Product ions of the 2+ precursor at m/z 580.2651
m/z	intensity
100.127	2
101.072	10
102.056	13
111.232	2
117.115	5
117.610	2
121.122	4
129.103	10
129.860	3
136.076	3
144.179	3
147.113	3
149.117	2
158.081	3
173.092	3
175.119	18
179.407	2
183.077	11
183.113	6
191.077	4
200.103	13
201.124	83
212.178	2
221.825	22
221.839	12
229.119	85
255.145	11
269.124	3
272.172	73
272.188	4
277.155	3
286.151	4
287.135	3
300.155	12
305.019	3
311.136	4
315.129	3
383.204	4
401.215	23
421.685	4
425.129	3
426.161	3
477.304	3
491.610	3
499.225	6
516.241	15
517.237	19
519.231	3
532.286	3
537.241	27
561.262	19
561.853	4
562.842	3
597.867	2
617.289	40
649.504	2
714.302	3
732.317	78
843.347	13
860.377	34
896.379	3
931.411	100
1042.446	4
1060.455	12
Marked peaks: 175.119 is y1 +R | 272.172 is y2 +P | 401.215 is y3 +E | 516.241 is y4 +D | 617.289 is y5 +T | 732.317 is y6 +D | 860.377 is y7 +Q | 931.411 is y8 +A | 1060.455 is y9 +E | 229.119 is b2 +VE | 300.155 is b3 +A | 255.145 is y2-NH3 | 383.204 is y3-H2O | 714.302 is y6-H2O | 843.347 is y7-NH3 | 421.685 is y7-H2O++ | 1042.446 is y9-H2O | 201.124 is a2 | 200.103 is internal AQ | 315.129 is internal AQD | 101.072 is immonium Q | 102.056 is immonium E
Peptide: VEAQDTDEPR
How sure: 99%
Error: +0.3 ppm
Intensity explained: 74%
Backbone bonds with an ion: 9 of 9
Source protein: Cadherin-16 (CDH16, O75309)
Protein positions: 636-645
Protein's organism: Homo sapiens
Measured neutral mass: 1158.516 Da

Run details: This one is from Homo sapiens. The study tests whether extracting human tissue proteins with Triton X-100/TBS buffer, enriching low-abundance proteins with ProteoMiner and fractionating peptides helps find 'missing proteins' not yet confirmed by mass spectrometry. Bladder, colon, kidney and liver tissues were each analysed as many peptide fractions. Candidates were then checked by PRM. Conditions of this sample: material: kidney tissue; method: LC-MS/MS, Q Exactive HF. Fragmentation mode: HCD.